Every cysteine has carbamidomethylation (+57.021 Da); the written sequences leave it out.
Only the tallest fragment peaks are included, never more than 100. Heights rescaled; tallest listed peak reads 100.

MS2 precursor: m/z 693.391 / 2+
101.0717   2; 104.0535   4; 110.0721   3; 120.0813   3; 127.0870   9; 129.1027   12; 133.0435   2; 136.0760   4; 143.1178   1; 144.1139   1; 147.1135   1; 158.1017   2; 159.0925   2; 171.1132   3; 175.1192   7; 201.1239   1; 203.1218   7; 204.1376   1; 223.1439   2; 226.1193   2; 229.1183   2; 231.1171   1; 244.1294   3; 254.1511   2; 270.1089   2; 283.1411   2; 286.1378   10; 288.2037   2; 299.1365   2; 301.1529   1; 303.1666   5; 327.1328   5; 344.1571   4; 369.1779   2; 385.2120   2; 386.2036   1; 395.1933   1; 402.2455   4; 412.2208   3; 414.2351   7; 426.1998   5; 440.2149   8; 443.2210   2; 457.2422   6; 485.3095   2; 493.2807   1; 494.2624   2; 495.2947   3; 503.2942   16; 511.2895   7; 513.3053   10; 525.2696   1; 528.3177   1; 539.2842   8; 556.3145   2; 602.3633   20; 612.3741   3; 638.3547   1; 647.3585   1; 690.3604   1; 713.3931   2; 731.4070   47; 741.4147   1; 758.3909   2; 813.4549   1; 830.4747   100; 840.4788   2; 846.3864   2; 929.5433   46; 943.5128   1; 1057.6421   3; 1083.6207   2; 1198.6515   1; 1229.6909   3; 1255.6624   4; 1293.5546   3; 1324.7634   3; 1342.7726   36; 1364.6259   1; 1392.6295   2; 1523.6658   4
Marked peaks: a2 = 143.12, b2 = 171.11, y1 = 175.12, int(VT) = 201.12, int(VE) = 229.12, b3 = 286.14, y2 = 288.20, int(GDK(carb)) = 344.16, int(DK(carb)V) = 386.20, y3 = 402.25, b4-NH3 = 440.21, b4 = 457.24, y4 = 503.29, a5 = 528.32, b5-NH3 = 539.28, b5 = 556.31, y5 = 602.36, b6-NH3 = 638.35, y6-H2O = 713.39, y6 = 731.41, y7-NH3 = 813.45, y7 = 830.47, y8 = 929.54, y9-NH3 = 1083.62, y10-NH3 = 1198.65, y11-NH3 = 1255.66
Proposed peptide: LGDK(carb)VVEVTNLR 90%
PTMs: carbamylation on K4; Molecular formula: C59H104N18O20; Explained intensity: 60%; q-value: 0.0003

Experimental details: Sample species: Enterobacter cloacae. Digestion was done with trypsin. Instrument | Q Exactive Plus. Note that fragments of known charge are reported as if singly charged.